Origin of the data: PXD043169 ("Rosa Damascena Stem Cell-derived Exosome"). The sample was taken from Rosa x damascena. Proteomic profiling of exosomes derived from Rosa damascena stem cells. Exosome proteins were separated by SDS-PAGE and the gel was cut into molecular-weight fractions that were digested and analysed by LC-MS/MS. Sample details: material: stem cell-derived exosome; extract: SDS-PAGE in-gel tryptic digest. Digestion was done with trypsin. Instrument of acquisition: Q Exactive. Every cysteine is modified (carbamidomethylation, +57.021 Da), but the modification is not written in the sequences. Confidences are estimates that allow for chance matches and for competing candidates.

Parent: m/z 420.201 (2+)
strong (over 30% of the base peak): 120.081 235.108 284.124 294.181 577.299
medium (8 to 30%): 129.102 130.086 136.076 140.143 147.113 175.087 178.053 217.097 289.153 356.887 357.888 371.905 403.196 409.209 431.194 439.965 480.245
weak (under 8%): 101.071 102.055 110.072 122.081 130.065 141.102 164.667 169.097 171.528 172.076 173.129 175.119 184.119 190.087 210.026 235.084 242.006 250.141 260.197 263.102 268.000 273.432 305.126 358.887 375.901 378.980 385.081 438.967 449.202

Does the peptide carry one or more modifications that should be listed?
No.

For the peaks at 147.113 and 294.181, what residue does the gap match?
A difference of 147.068 is observed; it matches phenylalanine (F), residue mass 147.068.

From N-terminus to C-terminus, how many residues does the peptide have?
7 residues in total.

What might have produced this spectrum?
1. DFPADFK [98%]

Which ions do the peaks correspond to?
imm. F (120.081), y1-H2O (129.102), y1-NH3 (130.086), internal PA-CO (141.102), y1 (147.113), internal PA (169.097), a2 (235.108), b2 (263.102), internal PAD (284.124), y5++ (289.153), y2 (294.181), a4 (403.196), y3 (409.209), b4 (431.194), y4 (480.245), y5 (577.299)